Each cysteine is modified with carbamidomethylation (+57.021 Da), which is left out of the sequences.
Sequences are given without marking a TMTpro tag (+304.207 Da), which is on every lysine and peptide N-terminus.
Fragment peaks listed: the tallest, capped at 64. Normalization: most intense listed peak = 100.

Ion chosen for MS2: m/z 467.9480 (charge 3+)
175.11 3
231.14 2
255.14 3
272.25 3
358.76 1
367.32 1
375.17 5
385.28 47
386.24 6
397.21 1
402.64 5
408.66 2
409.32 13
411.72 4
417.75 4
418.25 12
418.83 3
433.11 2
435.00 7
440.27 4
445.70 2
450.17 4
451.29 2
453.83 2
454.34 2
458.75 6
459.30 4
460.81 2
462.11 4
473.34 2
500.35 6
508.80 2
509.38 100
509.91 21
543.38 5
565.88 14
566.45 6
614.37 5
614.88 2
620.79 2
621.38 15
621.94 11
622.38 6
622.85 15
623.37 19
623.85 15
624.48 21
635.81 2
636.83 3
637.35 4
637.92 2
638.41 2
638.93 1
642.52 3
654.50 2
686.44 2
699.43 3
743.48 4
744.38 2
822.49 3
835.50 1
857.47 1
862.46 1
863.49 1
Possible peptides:
#1 RVVGWDLPR (confidence 0.99)
Mods: only the fixed ones
Chemical formula: C58[13C]7H105N17[15N]2O15
Monoisotopic mass: 1400.8213 Da
Mass error: +0.6 ppm
Explained intensity: 43%
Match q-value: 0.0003
Protein match: Tricorn protease homolog (KY5_2665c, A0A291Q885)
Location: 933-941
Measured neutral mass: 1400.822 Da
Fragment matches:
509.38,b6++
385.28,y3
565.88,b7++
386.24,y3 13C
500.35,y4
543.38,b2-NH3
614.37,b8++
743.48,y6
272.25,y2
175.11,y1
642.52,b3-NH3
744.38,y6 13C

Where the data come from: In terms of species, the sample is from Streptomyces formicae. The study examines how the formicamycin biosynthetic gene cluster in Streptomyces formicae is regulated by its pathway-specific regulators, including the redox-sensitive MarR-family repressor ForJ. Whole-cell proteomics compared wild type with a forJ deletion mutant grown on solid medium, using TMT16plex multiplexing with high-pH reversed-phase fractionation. For digestion, trypsin was used. Spectra were acquired by CID fragmentation; the instrument was Orbitrap Eclipse. Low-resolution MS/MS; allow 0.5 m/z on fragment masses.